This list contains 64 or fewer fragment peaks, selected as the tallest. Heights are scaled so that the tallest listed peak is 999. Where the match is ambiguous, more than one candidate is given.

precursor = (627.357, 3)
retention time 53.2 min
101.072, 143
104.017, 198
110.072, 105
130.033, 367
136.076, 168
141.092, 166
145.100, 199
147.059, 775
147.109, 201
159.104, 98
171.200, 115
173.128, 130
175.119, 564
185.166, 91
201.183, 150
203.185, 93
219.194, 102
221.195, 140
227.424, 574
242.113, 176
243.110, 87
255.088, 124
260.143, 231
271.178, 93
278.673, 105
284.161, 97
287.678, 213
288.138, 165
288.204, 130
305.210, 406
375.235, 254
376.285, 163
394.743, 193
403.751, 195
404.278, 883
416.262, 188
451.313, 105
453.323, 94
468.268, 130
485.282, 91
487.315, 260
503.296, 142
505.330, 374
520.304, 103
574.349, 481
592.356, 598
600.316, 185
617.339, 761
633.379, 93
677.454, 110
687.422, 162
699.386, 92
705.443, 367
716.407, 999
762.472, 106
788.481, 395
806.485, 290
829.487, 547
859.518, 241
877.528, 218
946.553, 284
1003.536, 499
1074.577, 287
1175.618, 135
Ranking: {"(itraq8)-VTSLTAC(pam)LVNQSLR": "90%"}
Chemical formula: C73[13C]7H142N23[15N]O25S | Calculated monoisotopic mass: 1879.0504 Da | Cleavages seen: 13 of 13 | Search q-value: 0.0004 | Neutral mass: 1879.049 Da
Assigned peaks: 175.12 -> y1, 288.20 -> y2, 375.24 -> y3, 503.30 -> y4, 617.34 -> y5, 716.41 -> y6, 829.49 -> y7, 1003.54 -> y8, 1074.58 -> y9, 1175.62 -> y10, 404.28 -> b1, 505.33 -> b2, 592.36 -> b3, 705.44 -> b4, 806.49 -> b5, 877.53 -> b6, 271.18 -> y2-NH3, 485.28 -> y4-H2O, 600.32 -> y5-NH3, 699.39 -> y6-NH3, 487.32 -> b2-H2O, 574.35 -> b3-H2O, 687.42 -> b4-H2O, 788.48 -> b5-H2O, 859.52 -> b6-H2O, 376.29 -> a1, 677.45 -> a4, 243.11 -> NQ internal, 260.14 -> C(pam)L-CO internal, 288.14 -> C(pam)L internal, 101.07 -> immonium Q, 305.21 -> whole tag

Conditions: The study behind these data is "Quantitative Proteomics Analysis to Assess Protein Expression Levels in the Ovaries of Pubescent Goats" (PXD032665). Sample from Capra hircus. Sample conditions: strain: Anhui white goat; material: ovary; itraq mix: prepubertal and pubertal ovaries. Protease: trypsin. Spectra from Q Exactive HF.